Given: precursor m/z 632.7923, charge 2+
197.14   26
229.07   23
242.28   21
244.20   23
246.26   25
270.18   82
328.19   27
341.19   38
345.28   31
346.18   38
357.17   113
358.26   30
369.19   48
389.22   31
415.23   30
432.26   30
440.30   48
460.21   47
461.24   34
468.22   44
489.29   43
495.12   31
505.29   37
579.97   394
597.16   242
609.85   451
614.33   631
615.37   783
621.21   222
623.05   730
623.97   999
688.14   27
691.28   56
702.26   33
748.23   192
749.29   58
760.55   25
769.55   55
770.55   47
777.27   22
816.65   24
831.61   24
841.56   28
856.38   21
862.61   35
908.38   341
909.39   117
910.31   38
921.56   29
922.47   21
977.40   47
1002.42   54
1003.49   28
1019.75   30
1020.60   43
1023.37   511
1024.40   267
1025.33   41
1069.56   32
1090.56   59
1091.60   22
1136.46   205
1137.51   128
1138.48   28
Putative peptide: KIDC[Carbamidomethyl]GS[Formyl]AC[Carbamidomethyl]VAR, probability 0.90
PTMs: carbamidomethylation on C4, formylation on S6 and carbamidomethylation on C8 | Formula: C49H85N17O18S2 | Precursor mass error: +0.0 ppm | Matched intensity: 43% | Bonds covered: 9 of 10
Interpreted peaks: 229.07 y2-17; 242.28 b2; 246.26 y2; 328.19 y3-17; 345.28 y3; 346.18 y6^2; 357.17 b3; 358.26 b3 isotope; 489.29 a4; 505.29 y4; 623.97 precursor-18^2; 691.28 y6; 748.23 y7; 749.29 y7 isotope; 908.38 y8; 909.39 y8 isotope; 1002.42 b9-17; 1003.49 b9-17 isotope; 1023.37 y9; 1024.40 y9 isotope; 1090.56 b10; 1091.60 b10 isotope; 1136.46 y10; 1137.51 y10 isotope

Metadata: The sample was sourced from Arabidopsis thaliana. Protease: trypsin. Which instrument? LTQ Orbitrap Velos. Expect fragment mass errors of up to 0.5 m/z.